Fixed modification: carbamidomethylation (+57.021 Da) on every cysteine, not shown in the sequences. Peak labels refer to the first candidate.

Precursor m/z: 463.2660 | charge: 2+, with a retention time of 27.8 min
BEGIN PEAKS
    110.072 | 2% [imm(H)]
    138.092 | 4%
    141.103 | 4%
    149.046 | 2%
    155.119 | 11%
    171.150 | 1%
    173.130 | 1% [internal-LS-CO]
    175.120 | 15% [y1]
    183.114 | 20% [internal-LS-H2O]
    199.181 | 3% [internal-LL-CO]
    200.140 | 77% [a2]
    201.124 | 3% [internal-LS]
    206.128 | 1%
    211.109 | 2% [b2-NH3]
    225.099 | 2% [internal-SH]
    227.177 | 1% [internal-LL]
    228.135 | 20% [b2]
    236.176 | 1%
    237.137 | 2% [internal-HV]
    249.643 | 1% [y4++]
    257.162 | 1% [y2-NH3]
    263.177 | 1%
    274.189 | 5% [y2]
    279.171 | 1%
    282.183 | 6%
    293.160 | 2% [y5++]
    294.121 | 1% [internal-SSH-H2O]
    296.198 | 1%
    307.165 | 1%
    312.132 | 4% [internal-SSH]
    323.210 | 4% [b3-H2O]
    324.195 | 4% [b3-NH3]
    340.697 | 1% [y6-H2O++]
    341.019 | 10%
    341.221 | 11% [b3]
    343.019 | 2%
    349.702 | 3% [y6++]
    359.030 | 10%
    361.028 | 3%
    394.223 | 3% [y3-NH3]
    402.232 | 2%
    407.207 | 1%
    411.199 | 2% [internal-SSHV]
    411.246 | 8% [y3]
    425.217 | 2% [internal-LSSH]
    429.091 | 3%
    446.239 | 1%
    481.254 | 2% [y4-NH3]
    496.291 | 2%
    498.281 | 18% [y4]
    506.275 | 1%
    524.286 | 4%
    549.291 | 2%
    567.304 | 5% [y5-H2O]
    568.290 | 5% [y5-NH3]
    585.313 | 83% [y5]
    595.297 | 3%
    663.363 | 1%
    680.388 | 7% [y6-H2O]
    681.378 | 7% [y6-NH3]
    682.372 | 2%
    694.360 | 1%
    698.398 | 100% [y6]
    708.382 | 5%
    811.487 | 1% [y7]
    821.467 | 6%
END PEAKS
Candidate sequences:
1. NLLSSHVR (confidence 99%)
PTMs: none
Calculated monoisotopic mass: 924.5141 Da
Bonds covered: 7 of 7
From protein: Multifunctional methyltransferase subunit TRM112-like protein (TRMT112, Q9UI30)
Residues: 7-14
Species: Homo sapiens

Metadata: The sample derives from Homo sapiens. Fragmentation = HCD.